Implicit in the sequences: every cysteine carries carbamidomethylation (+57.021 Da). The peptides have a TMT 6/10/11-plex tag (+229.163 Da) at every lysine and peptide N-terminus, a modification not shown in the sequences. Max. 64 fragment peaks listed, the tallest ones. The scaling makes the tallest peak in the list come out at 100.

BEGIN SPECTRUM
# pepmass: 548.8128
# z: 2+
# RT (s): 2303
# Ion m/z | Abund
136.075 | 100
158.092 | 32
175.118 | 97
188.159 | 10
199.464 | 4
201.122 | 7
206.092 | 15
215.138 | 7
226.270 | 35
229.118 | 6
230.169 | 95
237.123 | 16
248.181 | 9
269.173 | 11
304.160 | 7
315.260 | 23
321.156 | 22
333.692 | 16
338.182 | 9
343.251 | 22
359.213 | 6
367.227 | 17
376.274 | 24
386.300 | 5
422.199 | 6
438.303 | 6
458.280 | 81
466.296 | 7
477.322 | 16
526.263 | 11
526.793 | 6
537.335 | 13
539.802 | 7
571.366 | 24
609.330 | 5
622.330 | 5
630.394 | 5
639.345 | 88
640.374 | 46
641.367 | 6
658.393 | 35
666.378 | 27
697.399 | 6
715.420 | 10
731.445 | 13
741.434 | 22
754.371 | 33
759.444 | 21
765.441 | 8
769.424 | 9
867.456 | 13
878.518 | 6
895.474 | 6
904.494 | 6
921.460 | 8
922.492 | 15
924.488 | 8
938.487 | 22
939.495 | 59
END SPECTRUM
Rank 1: IDLSTYR (0.99)
Formula: C46[13C]4H82N11[15N]O15; Precursor error: -1.5 ppm; Bond coverage: 6 of 6; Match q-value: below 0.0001; Protein match: Protein unc-13 homolog B (UNC13B, O14795); Residues: 870-876; Species: Homo sapiens
Peaks accounted for: 136.075 (immonium Y), 158.092 (y1-NH3), 175.118 (y1), 201.122 (internal LS), 229.118 (internal DL), 230.169 (whole tag), 315.260 (a1), 321.156 (y2-NH3), 338.182 (y2), 343.251 (b1), 422.199 (y3-NH3), 458.280 (b2), 526.263 (y4), 539.802 (prec-H2O++), 571.366 (b3), 639.345 (y5), 658.393 (b4), 731.445 (a5), 741.434 (b5-H2O), 754.371 (y6), 759.444 (b5), 904.494 (b6-H2O)

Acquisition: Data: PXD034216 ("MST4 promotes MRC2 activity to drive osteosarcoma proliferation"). The biological source of the sample is Homo sapiens. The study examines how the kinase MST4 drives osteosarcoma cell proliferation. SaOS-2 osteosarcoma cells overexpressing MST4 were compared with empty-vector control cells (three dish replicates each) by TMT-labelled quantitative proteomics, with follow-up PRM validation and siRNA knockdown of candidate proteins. Sample details: strain: SaOS-2; material: osteosarcoma cells; tmt mix: MST4 overexpression and empty vector control, three replicates each. Proteins were cut into peptides with trypsin. The peptide ions were fragmented by HCD; the mass spectrometer was Orbitrap Fusion.